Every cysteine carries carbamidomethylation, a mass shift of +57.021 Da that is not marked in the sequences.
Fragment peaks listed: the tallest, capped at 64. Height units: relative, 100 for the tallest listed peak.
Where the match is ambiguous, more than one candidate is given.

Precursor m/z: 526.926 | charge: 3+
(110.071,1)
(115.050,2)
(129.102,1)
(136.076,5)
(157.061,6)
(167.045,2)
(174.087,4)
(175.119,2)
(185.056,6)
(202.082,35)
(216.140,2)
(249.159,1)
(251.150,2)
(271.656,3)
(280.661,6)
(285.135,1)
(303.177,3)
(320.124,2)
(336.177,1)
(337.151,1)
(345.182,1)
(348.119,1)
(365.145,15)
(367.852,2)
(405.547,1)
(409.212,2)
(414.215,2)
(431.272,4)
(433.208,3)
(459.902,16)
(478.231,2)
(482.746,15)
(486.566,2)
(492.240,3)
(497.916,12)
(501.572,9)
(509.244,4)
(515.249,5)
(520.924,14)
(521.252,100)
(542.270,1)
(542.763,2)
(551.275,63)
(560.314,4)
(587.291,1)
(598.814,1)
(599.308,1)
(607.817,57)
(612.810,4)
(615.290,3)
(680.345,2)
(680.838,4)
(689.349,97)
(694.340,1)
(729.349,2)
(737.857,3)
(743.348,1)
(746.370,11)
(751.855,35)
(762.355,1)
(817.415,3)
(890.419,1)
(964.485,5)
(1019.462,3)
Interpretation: SNYLHFQEEKQR [0.99]
PTMs: none
Matched intensity: 71%
Bonds covered: 11 of 11
Neutral mass: 1577.756 Da
Order not fixed by the main ion series: none
Identified fragments:
(110.071,1) [imm H]
(115.050,2) [unknown]
(129.102,1) [unknown]
(136.076,5) [imm Y]
(157.061,6) [unknown]
(167.045,2) [unknown]
(174.087,4) [a2]
(175.119,2) [y1]
(185.056,6) [b2-NH3]
(202.082,35) [b2]
(216.140,2) [y3^2+]
(249.159,1) [unknown]
(251.150,2) [internal LH]
(271.656,3) [y4-H2O^2+]
(280.661,6) [y4^2+]
(285.135,1) [internal HF]
(303.177,3) [y2]
(320.124,2) [unknown]
(336.177,1) [y5-H2O^2+]
(337.151,1) [a3]
(345.182,1) [y5^2+]
(348.119,1) [b3-NH3]
(365.145,15) [b3]
(367.852,2) [unknown]
(405.547,1) [y9^3+]
(409.212,2) [y6^2+]
(414.215,2) [internal YLH]
(431.272,4) [y3]
(433.208,3) [unknown]
(459.902,16) [y10^3+]
(478.231,2) [b4]
(482.746,15) [y7^2+]
(486.566,2) [unknown]
(492.240,3) [unknown]
(497.916,12) [y11^3+]
(501.572,9) [unknown]
(509.244,4) [unknown]
(515.249,5) [internal QEEK]
(520.924,14) [parent-H2O^3+]
(521.252,100) [parent-NH3^3+]
(542.270,1) [y8-H2O^2+]
(542.763,2) [y8-NH3^2+]
(551.275,63) [y8^2+]
(560.314,4) [y4]
(587.291,1) [a5]
(598.814,1) [y9-H2O^2+]
(599.308,1) [y9-NH3^2+]
(607.817,57) [y9^2+]
(612.810,4) [unknown]
(615.290,3) [b5]
(680.345,2) [y10-H2O^2+]
(680.838,4) [y10-NH3^2+]
(689.349,97) [unknown]
(694.340,1) [unknown]
(729.349,2) [unknown]
(737.857,3) [y11-NH3^2+]
(743.348,1) [unknown]
(746.370,11) [y11^2+]
(751.855,35) [unknown]
(762.355,1) [b6]
(817.415,3) [y6]
(890.419,1) [b7]
(964.485,5) [y7]
(1019.462,3) [b8]

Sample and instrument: Recorded for this sample: run type: standard. Tandem mass spectra were obtained by HCD. Source: synthetic peptides.